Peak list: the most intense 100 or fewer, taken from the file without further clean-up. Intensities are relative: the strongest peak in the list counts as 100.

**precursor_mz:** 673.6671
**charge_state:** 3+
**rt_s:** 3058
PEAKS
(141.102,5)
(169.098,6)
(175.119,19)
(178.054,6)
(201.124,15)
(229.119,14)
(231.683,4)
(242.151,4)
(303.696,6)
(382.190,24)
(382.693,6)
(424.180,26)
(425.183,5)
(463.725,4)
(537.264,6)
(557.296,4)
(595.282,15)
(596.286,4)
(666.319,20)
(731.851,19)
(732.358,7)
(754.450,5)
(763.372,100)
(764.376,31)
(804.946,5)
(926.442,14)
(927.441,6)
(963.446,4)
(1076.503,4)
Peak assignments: 763.372 (y7+), 764.376 (y7+ 13C), 424.180 (int(PPND)), 382.190 (y7++), 666.319 (y6+), 175.119 (y1+), 731.851 (y13++), 201.124 (a2+), 595.282 (y5+), 926.442 (y8+), 229.119 (b2+), 732.358 (y13++ 13C), 537.264 (int(PPNDL)), 169.098 (int(PA)), 927.441 (y8+ 13C), 382.693 (y7++ 13C), 141.102 (int(PA-CO)), 425.183 (int(PPND) 13C), 557.296 (b5+), 963.446 (b9-NH3+), 596.286 (y5+ 13C), 463.725 (y8++)
Candidate: DLINTPPNDLYPASFADR - 90%
Modified residues: none | Theoretical neutral mass: 2017.9745 Da | Precursor error: +2.4 ppm | Matched intensity: 91% | Bond coverage: 7 of 17 | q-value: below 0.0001 | Protein's organism: Amycolatopsis mediterranei | Observed mass: 2017.979 Da

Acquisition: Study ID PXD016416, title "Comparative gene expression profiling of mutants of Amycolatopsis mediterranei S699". Sample origin: Amycolatopsis mediterranei S699. Cells lysed in SDS/DTT buffer with heat-freeze cycles and bead beating, acetone/TCA precipitation, trypsin digestion (in-solution or in-gel), nanoLC C18 reversed-phase with data-dependent MS/MS on an Orbitrap. Sample details: material: cells. Digestion: trypsin. Instrument: Q Exactive.